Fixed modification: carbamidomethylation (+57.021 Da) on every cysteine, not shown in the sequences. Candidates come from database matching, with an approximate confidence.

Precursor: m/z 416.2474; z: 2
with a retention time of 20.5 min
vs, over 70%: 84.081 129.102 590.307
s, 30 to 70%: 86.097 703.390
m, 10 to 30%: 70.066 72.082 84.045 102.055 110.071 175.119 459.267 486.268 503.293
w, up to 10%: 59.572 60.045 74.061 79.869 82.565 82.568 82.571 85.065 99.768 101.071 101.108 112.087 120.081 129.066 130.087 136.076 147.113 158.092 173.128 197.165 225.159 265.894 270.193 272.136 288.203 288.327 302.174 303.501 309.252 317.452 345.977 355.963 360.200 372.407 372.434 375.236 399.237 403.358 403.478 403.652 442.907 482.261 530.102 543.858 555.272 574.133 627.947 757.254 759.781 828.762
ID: KLMVANR (firm)
Modified residues: none
Chemical formula: C35H66N12O9S
Theoretical neutral mass: 830.4796 Da
Mass error: +0.7 ppm
Explained intensity: 50%
Backbone bonds with an ion: 5 of 6
Neutral mass: 830.480 Da
Stretches of unproven order: A5-N6
Annotated peaks:
- immonium V, 72.082
- immonium K-NH3, 84.081
- immonium L/I, 86.097
- a1, 101.108
- immonium R-NH3, 112.087
- y1-NH3, 158.092
- y1, 175.119
- b2-NH3, 225.159
- y2-NH3, 272.136
- y3, 360.200
- y4, 459.267
- y5, 590.307
- y6, 703.390
Probably co-isolated: RLESQEQSIR, charge 3, m/z 415.89; its peaks: b2 270.193, y2 288.203, y3 375.236, b3 399.237, b4 486.268, y4 503.293

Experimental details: The sample was sourced from Schistosoma mansoni. Sample conditions: material: esophageal fragment; time: adult, 45 days after mouse infection. Protease used: trypsin.